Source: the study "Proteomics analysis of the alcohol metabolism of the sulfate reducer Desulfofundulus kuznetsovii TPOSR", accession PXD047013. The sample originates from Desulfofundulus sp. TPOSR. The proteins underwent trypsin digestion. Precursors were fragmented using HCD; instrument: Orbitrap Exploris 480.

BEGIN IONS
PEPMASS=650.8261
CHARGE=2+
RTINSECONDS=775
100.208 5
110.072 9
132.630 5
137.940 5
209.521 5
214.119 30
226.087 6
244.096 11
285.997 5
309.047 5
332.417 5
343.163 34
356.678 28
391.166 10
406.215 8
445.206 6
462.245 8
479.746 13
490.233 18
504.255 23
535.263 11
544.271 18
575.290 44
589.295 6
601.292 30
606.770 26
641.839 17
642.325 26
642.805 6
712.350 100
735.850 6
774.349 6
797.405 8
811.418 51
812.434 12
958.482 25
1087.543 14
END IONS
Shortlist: {"VNEFVHANSQR": "99%"}
Modified residues: none
Backbone bonds with an ion: 7 of 10
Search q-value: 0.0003
Neutral mass: 1299.638 Da
Specificity: one end was not made by the enzyme
What each peak is: 110.07 (immonium H), 214.12 (b2), 244.10 (NE internal), 343.16 (b3), 356.68 (y6++), 391.17 (NEF internal), 406.22 (y7++), 479.75 (y8++), 490.23 (b4), 504.26 (y4), 535.26 (y9-H2O++), 544.27 (y9++), 575.29 (y5), 589.30 (b5), 601.29 (y10++), 712.35 (y6), 797.41 (b7), 811.42 (y7), 958.48 (y8), 1087.54 (y9)